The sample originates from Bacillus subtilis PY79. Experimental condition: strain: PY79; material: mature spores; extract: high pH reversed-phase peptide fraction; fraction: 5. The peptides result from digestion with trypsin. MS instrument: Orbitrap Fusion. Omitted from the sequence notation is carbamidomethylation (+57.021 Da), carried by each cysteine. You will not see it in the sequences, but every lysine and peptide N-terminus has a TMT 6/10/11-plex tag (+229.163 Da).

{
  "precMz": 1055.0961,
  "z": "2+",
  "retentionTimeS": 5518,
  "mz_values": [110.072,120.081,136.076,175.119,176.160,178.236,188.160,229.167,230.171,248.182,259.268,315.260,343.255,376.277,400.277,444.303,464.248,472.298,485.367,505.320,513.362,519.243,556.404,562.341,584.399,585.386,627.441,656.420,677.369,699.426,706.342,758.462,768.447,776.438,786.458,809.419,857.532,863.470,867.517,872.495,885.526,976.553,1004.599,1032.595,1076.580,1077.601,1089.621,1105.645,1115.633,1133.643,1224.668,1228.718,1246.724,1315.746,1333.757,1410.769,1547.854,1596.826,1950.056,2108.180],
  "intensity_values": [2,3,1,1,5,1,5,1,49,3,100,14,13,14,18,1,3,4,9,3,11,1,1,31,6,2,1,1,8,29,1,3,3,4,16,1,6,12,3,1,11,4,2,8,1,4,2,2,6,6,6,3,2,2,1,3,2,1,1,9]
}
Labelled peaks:
376.277 y1 +K
505.320 y2 +E
562.341 y3 +G
677.369 y4 +N[+0.9840]
776.438 y5 +V
863.470 y6 +S
976.553 y7 +I
1077.601 y8 +T
1224.668 y9 +F
1410.769 y11 +SV
1596.826 y13 +AD
343.255 b1 +I
400.277 b2 +G
513.362 b3 +I
584.399 b4 +A
699.426 b5 +D
786.458 b6 +S
885.526 b7 +V
1032.595 b8 +F
1133.643 b9 +T
1246.724 b10 +I
1333.757 b11 +S
1547.854 b13 +VN[+0.9840]
768.447 b6-H2O
867.517 b7-H2O
1115.633 b9-H2O
1228.718 b10-H2O
1315.746 b11-H2O
315.260 a1
485.367 a3
556.404 a4
758.462 a6
857.532 a7
1004.599 a8
1105.645 a9
120.081 imm F
230.171 cleaved tag
Call: IGIADSVFTISVN[+0.9840]GEK - confident
Cleavages seen: 15 of 15
Protein: Acetate kinase (ackA, P37877)
Protein positions: 35-50
Taxon: Bacillus subtilis
Precursor neutral mass: 2108.178 Da
Order not shown by the fragments: none